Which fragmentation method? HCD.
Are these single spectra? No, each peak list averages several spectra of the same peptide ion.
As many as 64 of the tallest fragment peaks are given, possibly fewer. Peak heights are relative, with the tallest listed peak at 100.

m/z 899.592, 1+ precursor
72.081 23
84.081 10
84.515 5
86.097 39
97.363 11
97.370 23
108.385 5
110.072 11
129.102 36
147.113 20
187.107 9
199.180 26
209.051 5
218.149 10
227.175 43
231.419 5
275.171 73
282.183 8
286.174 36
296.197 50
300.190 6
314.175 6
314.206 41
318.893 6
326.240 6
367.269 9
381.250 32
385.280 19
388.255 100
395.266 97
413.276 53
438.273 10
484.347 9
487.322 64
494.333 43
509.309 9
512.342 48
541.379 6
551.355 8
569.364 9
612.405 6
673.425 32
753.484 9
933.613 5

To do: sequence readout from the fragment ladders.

Taking the precursor at m/z 899.592 with its charge of 1+, we get a neutral mass of 898.585 Da.

y-ion series, C-terminus onward, starting at 19.018 (water plus a proton):
y1 147.113: +128.095 = K
y2 218.149: +71.036 = A
y3 275.171: +57.022 = G
y4 388.255: +113.084 = L/I
y5 487.322: +99.067 = V
y7 673.425: +186.103 = a gap that may be S + V (this step gives no order)
From the last y ion to the intact peptide (MH+): 226.17 = maybe L/I + L/I

In the b series, reading runs from the N-terminus and begins at a proton (1.007):
b2 227.175: +226.168 = maybe L/I + L/I
b3 314.206: +87.031 = S
b4 413.276: +99.070 = V
b5 512.342: +99.066 = V
b? 753.484: +241.142 = a gap that may be L/I + Q (this step gives no order)
End of the b ladder to MH+ - H2O: 128.10 = K

Combined: [226.168]SVVLGAK. These steps give only the mass of each gap. Any L could be I.

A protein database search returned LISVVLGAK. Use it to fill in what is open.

226.168 = LI (calculated 226.168)
The peptide's calculated mass is 898.585 Da.

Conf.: firm
Peak assignments: [(147.113, "y(1)"), (218.149, "y(2)"), (275.171, "y(3)"), (388.255, "y(4)"), (487.322, "y(5)"), (673.425, "y(7)"), (227.175, "b(2)"), (314.206, "b(3)"), (413.276, "b(4)"), (512.342, "b(5)"), (753.484, "b(8)"), (129.102, "y(1)-H2O"), (569.364, "y(6)-NH3"), (395.266, "b(4)-H2O"), (494.333, "b(5)-H2O"), (199.180, "a(2)"), (385.280, "a(4)"), (484.347, "a(5)"), (187.107, "internal SV"), (282.183, "internal ISV-H2O"), (286.174, "internal SVV"), (300.190, "internal ISV"), (72.081, "V immonium"), (84.081, "K-NH3 immonium"), (86.097, "L/I immonium")]